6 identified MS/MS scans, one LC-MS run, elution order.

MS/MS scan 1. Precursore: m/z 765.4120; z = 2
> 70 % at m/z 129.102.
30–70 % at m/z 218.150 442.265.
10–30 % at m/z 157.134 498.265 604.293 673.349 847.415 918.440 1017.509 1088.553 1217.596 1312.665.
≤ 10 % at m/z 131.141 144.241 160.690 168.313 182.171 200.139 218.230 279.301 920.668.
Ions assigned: 129.102 = y1-H2O | 157.134 = a2 | 200.139 = y2-H2O | 218.150 = y2 | 442.265 = b4 | 604.293 = y6 | 673.349 = y13++ | 847.415 = y8 | 918.440 = y9 | 1017.509 = y10 | 1088.553 = y11 | 1217.596 = y12 | 1312.665 = b13
Peptide call: AIKEAVAKDAAEDAK
Match probability: 99%
Molecular formula: C65H112N18O24
Share of listed intensity explained: 80%
Backbone bonds with an ion: 8 of 14
Observed mass: 1528.809 Da

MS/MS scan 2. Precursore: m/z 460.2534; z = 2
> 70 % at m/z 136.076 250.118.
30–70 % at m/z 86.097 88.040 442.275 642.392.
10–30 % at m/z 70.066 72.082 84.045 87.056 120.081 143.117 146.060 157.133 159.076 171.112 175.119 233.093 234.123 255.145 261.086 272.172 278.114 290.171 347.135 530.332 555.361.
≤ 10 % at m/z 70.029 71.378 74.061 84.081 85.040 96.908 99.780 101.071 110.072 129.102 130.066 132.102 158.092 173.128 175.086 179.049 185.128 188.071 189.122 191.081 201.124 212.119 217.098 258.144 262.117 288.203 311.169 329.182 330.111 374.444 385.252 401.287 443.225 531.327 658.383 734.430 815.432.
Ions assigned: 70.066 = imm(P) | 86.097 = imm(L/I) | 87.056 = a1 | 136.076 = imm(Y) | 143.117 = internal LG-CO | 158.092 = y1-NH3 | 171.112 = internal LG | 173.128 = internal SL-CO | 175.119 = y1 | 201.124 = internal SL | 250.118 = a2 | 255.145 = y2-NH3 | 258.144 = internal SLG | 261.086 = b2-NH3 | 272.172 = y2 | 278.114 = b2 | 347.135 = b3-H2O | 385.252 = y3 | 442.275 = y4 | 555.361 = y5 | 642.392 = y6
Peptide call: NYSLGLPR
Match probability: 95%
Molecular formula: C41H66N12O12
Share of listed intensity explained: 62%
Backbone bonds with an ion: 6 of 7
Observed mass: 918.492 Da

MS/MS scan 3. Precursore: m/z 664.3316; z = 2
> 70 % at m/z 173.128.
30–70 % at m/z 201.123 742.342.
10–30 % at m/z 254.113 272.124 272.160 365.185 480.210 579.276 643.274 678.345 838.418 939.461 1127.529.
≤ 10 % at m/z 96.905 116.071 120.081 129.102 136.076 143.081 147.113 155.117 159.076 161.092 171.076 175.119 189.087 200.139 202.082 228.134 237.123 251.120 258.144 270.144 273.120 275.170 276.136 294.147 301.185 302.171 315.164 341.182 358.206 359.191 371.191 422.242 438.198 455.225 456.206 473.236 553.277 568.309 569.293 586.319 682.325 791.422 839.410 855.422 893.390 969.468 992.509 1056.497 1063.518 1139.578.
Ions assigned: 129.102 = y1-H2O | 136.076 = imm(Y) | 147.113 = y1 | 159.076 = internal AS | 173.128 = a2 | 200.139 = internal NI-CO | 201.123 = b2 | 202.082 = internal SN | 228.134 = internal NI | 272.160 = b3 | 273.120 = internal ASN | 276.136 = y2-H2O | 294.147 = y2 | 301.185 = y3-CH4SO | 315.164 = internal SNI | 341.182 = b4-H2O | 359.191 = b4 | 365.185 = y3 | 455.225 = b5-H2O | 456.206 = b5-NH3 | 473.236 = b5 | 480.210 = y4 | 568.309 = b6-H2O | 569.293 = b6-NH3 | 579.276 = y5-CH4SO | 586.319 = b6 | 643.274 = y5 | 678.345 = y6-CH4SO | 742.342 = y6 | 791.422 = y7-CH4SO | 855.422 = y7 | 969.468 = y8 | 1056.497 = y9 | 1127.529 = y10
Peptide call: SLASNIVYDAM(ox)K
Match probability: 99%
Molecular formula: C57H94N14O20S
Share of listed intensity explained: 67%
Backbone bonds with an ion: 10 of 11
Observed mass: 1326.649 Da
Apparently also in the isolation window: STTVTGVEMFQK, charge 2, m/z 664.33; its peaks: 189.087 = b2 | 275.170 = y2 | 422.242 = y3 | 553.277 = y4 | 682.325 = y5 | 939.461 = y8 | 1139.578 = y10

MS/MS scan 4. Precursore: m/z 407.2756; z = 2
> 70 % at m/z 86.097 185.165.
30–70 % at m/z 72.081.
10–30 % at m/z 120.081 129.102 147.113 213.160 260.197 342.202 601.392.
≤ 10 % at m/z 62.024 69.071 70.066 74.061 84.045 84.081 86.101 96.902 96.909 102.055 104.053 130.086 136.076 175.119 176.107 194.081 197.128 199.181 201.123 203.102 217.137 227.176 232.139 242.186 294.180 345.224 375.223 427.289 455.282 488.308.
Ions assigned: 72.081 = imm(V) | 84.081 = imm(K-NH3) | 86.097 = imm(L/I) | 129.102 = y1-H2O | 130.086 = y1-NH3 | 147.113 = y1 | 185.165 = a2 | 199.181 = internal IL-CO | 213.160 = b2 | 227.176 = internal IL | 242.186 = y2-H2O | 260.197 = y2 | 342.202 = internal LLD | 375.223 = y3 | 488.308 = y4 | 601.392 = y5
Peptide call: VILLDLK
Match probability: 99%
Molecular formula: C39H72N8O10
Share of listed intensity explained: 83%
Backbone bonds with an ion: 5 of 6
Observed mass: 812.537 Da

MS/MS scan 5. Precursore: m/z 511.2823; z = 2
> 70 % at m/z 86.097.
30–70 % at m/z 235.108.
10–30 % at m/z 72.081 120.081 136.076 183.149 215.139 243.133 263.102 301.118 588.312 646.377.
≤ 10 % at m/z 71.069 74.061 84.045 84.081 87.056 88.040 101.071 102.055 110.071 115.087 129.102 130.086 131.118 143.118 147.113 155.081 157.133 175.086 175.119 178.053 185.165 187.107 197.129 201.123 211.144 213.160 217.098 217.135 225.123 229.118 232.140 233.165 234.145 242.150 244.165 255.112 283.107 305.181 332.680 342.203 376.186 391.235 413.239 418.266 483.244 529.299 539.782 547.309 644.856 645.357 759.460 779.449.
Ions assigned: 72.081 = imm(V) | 84.045 = imm(E-H2O) | 84.081 = imm(K-NH3) | 86.097 = imm(L/I) | 88.040 = a1 | 102.055 = imm(E) | 120.081 = imm(F) | 129.102 = y1-H2O | 130.086 = y1-NH3 | 147.113 = y1 | 185.165 = internal IV-CO | 201.123 = y4-NH3++ | 213.160 = internal IV | 215.139 = internal EL-CO | 225.123 = internal EL-H2O | 229.118 = internal VE | 234.145 = y2 | 235.108 = a2 | 243.133 = internal EL | 263.102 = b2 | 305.181 = y3 | 342.203 = internal IVE | 376.186 = b3 | 413.239 = internal VELA | 418.266 = y4 | 529.299 = y5-H2O | 547.309 = y5 | 646.377 = y6 | 759.460 = y7
Peptide call: DFIVELASK
Match probability: 99%
Molecular formula: C47H76N10O15
Share of listed intensity explained: 69%
Backbone bonds with an ion: 7 of 8
Observed mass: 1020.550 Da

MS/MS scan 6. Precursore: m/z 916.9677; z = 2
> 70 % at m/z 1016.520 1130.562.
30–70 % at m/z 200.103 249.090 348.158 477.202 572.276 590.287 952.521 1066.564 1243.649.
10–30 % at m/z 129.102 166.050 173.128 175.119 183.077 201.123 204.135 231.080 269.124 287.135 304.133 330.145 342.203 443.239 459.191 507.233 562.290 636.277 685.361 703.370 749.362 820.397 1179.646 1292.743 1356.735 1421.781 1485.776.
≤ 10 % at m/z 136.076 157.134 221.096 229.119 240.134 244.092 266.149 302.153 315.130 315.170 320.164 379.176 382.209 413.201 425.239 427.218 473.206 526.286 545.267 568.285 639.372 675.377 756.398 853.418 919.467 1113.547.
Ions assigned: 173.128 = internal TV-CO | 175.119 = y1 | 201.123 = internal TV | 221.096 = a2 | 229.119 = internal VE | 231.080 = b2-H2O | 249.090 = b2 | 315.130 = internal EQG | 320.164 = a3 | 330.145 = b3-H2O | 342.203 = internal VEL | 348.158 = b3 | 379.176 = y3 | 382.209 = internal NPVA | 413.201 = b4-CH4SO | 443.239 = y4-CH4SO | 459.191 = b4-H2O | 477.202 = b4 | 507.233 = y4 | 526.286 = b5-CH4SO | 562.290 = a5 | 572.276 = b5-H2O | 590.287 = b5 | 636.277 = y5 | 639.372 = b6-CH4SO | 675.377 = a6 | 685.361 = b6-H2O | 703.370 = b6 | 749.362 = y6 | 756.398 = y7-CH4SO | 820.397 = y7 | 919.467 = y8 | 952.521 = y9-CH4SO | 1016.520 = y9 | 1066.564 = b10-H2O | 1130.562 = y10 | 1179.646 = b11-H2O | 1243.649 = y11 | 1356.735 = y12 | 1421.781 = y13-CH4SO | 1485.776 = y13
Peptide call: M(ox)TVELINPVAIEQGM(ox)R
Match probability: 99%
Molecular formula: C77H133N21O26S2
Share of listed intensity explained: 80%
Backbone bonds with an ion: 13 of 15
Observed mass: 1831.921 Da

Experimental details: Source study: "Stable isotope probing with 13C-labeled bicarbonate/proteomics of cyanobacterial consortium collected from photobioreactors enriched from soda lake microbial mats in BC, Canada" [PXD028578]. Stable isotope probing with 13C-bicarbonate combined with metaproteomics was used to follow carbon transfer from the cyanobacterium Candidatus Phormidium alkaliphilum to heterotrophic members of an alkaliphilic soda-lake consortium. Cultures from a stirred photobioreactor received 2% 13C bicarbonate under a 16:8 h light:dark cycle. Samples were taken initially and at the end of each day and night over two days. Cell pellets lysed in SDT buffer with bead beating and heating; FASP tryptic digestion; nanoLC on 50 cm PepMap C18 column, 260 min gradient, Q Exactive Plus Orbitrap; 13C/12C of peptides by Calis-p. Conditions of this sample: organism: cyanobacterial consortium (Candidatus Phormidium alkaliphilum with heterotrophic bacteria); material: cell pellet; treatment: 13C-bicarbonate (2% 13C); setting: stirred photobioreactor, 16:8 h light:dark. Protease used: trypsin. Peptides were fragmented with HCD.